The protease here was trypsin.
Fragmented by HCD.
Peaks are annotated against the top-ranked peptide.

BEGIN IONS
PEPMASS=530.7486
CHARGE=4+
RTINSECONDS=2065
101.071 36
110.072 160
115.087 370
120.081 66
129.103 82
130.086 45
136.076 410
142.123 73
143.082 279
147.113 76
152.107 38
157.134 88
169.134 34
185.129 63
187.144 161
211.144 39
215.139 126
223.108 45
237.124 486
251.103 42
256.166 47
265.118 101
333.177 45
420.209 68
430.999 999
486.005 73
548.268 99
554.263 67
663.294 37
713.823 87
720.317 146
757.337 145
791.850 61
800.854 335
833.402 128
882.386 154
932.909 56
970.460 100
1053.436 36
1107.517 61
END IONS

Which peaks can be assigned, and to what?
237.124 internal TY-CO, 136.076 immonium Y, 115.087 a2+, 800.854 y15++, 143.082 b2+, 187.144 internal LT-CO, 110.072 immonium H, 882.386 y16++, 720.317 y7+, 757.337 y14++, 833.402 y8+, 215.139 internal LT, 265.118 internal TY, 970.460 y9+, 548.268 y5+, 157.134 internal AL-CO, 713.823 y13++, 129.103 y1-H2O+, 147.113 y1+, 420.209 y4+, 554.263 y10++, 120.081 immonium F, 185.129 internal AL, 1107.517 y10+, 791.850 y15-H2O++, 932.909 y17++, 256.166 b3+, 223.108 internal YS-CO, 333.177 y3+, 130.086 y1-NH3+, 251.103 internal YS, 663.294 y6+, 101.071 immonium Q

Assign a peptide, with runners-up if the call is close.
AALTYSSGFDHHLGDQSGEK
Certainty: very strong

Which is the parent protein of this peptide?
Zinc finger protein 445 (ZNF445, P59923), residues 576 to 595.

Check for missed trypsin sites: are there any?
No missed cleavages.

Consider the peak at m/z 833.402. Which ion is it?
At m/z 833.402 the ion is y8+, which denotes the last 8 residues (LGDQSGEK), charge 1+.